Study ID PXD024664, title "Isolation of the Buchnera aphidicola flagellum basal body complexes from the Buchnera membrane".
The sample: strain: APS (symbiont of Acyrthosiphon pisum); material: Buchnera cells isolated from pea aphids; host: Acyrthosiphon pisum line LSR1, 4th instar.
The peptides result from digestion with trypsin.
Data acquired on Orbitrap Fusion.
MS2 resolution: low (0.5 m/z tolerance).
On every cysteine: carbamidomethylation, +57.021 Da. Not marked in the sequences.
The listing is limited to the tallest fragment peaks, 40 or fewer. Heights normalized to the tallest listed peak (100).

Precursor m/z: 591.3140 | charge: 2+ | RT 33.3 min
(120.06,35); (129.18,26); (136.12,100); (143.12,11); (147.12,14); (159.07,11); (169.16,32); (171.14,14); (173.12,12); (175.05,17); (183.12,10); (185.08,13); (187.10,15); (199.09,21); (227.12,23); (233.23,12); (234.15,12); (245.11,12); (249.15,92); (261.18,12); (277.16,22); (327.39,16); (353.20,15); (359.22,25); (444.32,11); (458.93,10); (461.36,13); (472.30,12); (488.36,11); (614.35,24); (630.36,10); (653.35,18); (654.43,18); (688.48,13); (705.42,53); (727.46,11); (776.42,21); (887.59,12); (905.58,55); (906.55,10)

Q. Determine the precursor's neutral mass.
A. The calculation (m/z − 1.00728) × 2 returns 1180.613 Da.

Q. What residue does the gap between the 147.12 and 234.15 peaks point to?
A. gap=87.03; residue=serine (S); residue mass=87.03

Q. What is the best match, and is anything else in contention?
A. YIEAPFNISK
Reliability: 99%

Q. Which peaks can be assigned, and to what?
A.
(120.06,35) F immonium; (129.18,26) y1-H2O+; (136.12,100) unknown; (143.12,11) unknown; (147.12,14) y1+; (159.07,11) unknown; (169.16,32) unknown; (171.14,14) unknown; (173.12,12) unknown; (175.05,17) unknown; (183.12,10) unknown; (185.08,13) unknown; (187.10,15) unknown; (199.09,21) unknown; (227.12,23) unknown; (233.23,12) unknown; (234.15,12) y2+; (245.11,12) unknown; (249.15,92) a2+; (261.18,12) unknown; (277.16,22) b2+; (327.39,16) unknown; (353.20,15) y6++; (359.22,25) unknown; (444.32,11) y4-NH3+ or y8-H2O++; (458.93,10) unknown; (461.36,13) y4+; (472.30,12) unknown; (488.36,11) unknown; (614.35,24) unknown; (630.36,10) unknown; (653.35,18) unknown; (654.43,18) unknown; (688.48,13) unknown; (705.42,53) y6+; (727.46,11) unknown; (776.42,21) y7+; (887.59,12) unknown; (905.58,55) y8+; (906.55,10) y8+ 13C

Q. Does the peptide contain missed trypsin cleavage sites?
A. None.

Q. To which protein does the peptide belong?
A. Elongation factor G (fusA, P57593), residues 685 to 694.

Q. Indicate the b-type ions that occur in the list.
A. b2.